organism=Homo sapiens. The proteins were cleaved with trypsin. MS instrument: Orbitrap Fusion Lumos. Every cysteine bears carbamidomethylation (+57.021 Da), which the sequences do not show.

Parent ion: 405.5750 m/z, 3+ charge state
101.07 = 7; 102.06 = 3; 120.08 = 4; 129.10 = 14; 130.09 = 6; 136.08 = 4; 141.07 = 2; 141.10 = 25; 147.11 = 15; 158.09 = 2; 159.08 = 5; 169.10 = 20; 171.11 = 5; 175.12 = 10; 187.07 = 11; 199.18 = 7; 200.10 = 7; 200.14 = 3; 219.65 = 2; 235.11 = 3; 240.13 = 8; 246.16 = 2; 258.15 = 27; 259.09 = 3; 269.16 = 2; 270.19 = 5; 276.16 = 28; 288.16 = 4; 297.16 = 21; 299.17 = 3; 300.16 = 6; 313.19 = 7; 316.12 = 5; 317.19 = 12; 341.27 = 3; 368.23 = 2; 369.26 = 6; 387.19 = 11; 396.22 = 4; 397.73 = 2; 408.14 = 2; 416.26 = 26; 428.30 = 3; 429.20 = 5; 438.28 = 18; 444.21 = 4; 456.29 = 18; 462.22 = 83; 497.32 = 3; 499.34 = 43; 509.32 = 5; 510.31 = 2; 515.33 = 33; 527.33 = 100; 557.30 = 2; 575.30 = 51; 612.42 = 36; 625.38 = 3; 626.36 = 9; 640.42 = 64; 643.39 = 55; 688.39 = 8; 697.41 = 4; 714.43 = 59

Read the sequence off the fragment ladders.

With m/z 405.5750 and charge 3+, the precursor has a neutral mass of 1213.703 Da.

y series | from C-terminus | start H2O + H+ (19.018):
y1 147.11: +128.09 = K
y2 276.16: +129.05 = E
y 462.22: +186.06 = a gap that could be W, or A + D, or E + G
y 575.30: +113.08 = L/I
y 688.39: +113.09 = L/I
Spacing between the final y ion and MH+: 526.32 = residues left unassigned

b ions: N-terminus first, starting mass one proton (1.007):
b2 270.19: +269.18 = a gap that could be L/I + R
b3 369.26: +99.07 = V
b4 456.29: +87.03 = S
b5 527.33: +71.04 = A
b6 640.42: +113.09 = L/I

So far the sequence reads [269.18]VSALL[186.06]EK, with masses in place of the unread parts. Read L as L or I.

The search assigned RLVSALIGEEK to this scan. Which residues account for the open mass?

RL weighs 269.185, for the gap of 269.18.
GE weighs 186.064, for the gap of 186.06.
Peptide mass: 1213.703 Da (calculated).

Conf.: secure
Fragment annotation:
mz,ion
102.06,immonium E
129.10,y1-18
130.09,y1-17
141.07,int SA-18
147.11,y1
159.08,int SA
171.11,int IG
187.07,int GE
219.65,b4-18^2
258.15,y2-18
259.09,int EE
270.19,b2
276.16,y2
288.16,y5^2
300.16,int IGE
316.12,int GEE
341.27,a3
369.26,b3
387.19,y3-18
428.30,a4
429.20,int IGEE
438.28,b4-18
444.21,y4-18
456.29,b4
462.22,y4
499.34,a5
509.32,b5-18
527.33,b5
557.30,y5-18
575.30,y5
612.42,a6
640.42,b6
688.39,y6